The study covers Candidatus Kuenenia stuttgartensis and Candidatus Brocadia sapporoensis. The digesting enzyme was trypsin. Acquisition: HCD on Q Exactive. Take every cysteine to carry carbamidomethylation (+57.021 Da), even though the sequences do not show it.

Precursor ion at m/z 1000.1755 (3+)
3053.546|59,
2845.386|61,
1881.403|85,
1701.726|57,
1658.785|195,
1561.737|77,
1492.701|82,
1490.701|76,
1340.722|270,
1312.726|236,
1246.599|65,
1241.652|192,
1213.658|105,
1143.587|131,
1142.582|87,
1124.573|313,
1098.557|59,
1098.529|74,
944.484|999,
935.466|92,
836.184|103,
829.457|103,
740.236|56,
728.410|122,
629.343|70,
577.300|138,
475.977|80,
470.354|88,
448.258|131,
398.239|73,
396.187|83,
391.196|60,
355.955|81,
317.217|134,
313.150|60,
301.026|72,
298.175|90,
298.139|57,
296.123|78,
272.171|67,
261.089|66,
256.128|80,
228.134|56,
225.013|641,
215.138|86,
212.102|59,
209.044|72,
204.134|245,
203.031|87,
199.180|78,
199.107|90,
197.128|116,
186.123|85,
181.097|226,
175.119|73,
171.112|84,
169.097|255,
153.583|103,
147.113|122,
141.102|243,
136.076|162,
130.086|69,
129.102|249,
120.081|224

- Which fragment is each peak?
  147.11 (y1 +K); 204.13 (y2 +G); 317.22 (y3 +L); 448.26 (y4 +M); 577.30 (y5 +E); 935.47 (y8 +NLM); 1098.53 (y9 +Y); 1490.70 (y13); 1561.74 (y14 +A); 1658.79 (y15 +P); 629.34 (b5); 728.41 (b6 +V); 829.46 (b7 +T); 944.48 (b8 +D); 1142.58 (b10 +PT); 1241.65 (b11 +V); 1340.72 (b12 +V); 129.10 (y1-H2O); 130.09 (y1-NH3); 186.12 (y2-H2O); 1124.57 (b10-H2O); 1213.66 (a11); 1312.73 (a12); 141.10 (PA-CO internal); 169.10 (PA internal); 171.11 (LG internal); 181.10 (PT-H2O internal); 197.13 (VP internal); 199.11 (PT internal); 228.13 (NL internal); 256.13 (PAS internal); 261.09 (ME internal); 298.18 (PTV internal); 313.15 (PASG internal); 391.20 (YNL internal); 120.08 (imm F); 136.08 (imm Y)

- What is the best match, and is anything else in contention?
  IRDIMVTDPTVVPASGTFYNLMEMLGK - confident